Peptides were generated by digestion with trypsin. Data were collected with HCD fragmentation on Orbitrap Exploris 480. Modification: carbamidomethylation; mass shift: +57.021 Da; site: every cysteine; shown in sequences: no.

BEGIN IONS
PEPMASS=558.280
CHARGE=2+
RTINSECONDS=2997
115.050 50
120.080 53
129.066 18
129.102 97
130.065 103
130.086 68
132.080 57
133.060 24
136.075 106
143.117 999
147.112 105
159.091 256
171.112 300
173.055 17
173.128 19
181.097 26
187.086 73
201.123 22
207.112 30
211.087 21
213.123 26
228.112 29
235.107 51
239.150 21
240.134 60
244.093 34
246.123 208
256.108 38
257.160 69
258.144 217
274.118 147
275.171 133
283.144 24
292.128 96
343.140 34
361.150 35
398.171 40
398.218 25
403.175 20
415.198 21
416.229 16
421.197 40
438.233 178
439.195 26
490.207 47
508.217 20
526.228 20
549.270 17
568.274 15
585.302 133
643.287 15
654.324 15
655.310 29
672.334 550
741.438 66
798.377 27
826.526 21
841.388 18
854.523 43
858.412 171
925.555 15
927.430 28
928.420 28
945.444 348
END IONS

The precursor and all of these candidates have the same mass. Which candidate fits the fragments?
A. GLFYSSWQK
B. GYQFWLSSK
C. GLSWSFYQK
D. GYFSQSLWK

C, which is GLSWSFYQK. Matching the b and y ions to the spectrum gives 8 for A, 1 for B, 10 for C and 1 for D.

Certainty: 99%
Labelled peaks:
  147.112 y1
  275.171 y2
  438.233 y3
  585.302 y4
  672.334 y5
  858.412 y6
  945.444 y7
  171.112 b2
  258.144 b3
  841.388 b7
  129.102 y1-H2O
  130.086 y1-NH3
  257.160 y2-H2O
  568.274 y4-NH3
  654.324 y5-H2O
  655.310 y5-NH3
  421.197 y6-NH3^2+
  927.430 y7-H2O
  928.420 y7-NH3
  240.134 b3-H2O
  143.117 a2
  549.270 p-H2O^2+
  173.128 LS-CO internal
  201.123 LS internal
  207.112 SF-CO internal
  235.107 SF internal
  246.123 SW-CO internal
  256.108 SW-H2O internal
  274.118 SW internal
  292.128 YQ internal
  343.140 SWS-H2O internal
  361.150 SWS internal
  398.171 SFY internal
  439.195 FYQ internal
  508.217 SWSF internal
  526.228 SFYQ internal
  120.080 imm(F)
  136.075 imm(Y)
  159.091 imm(W)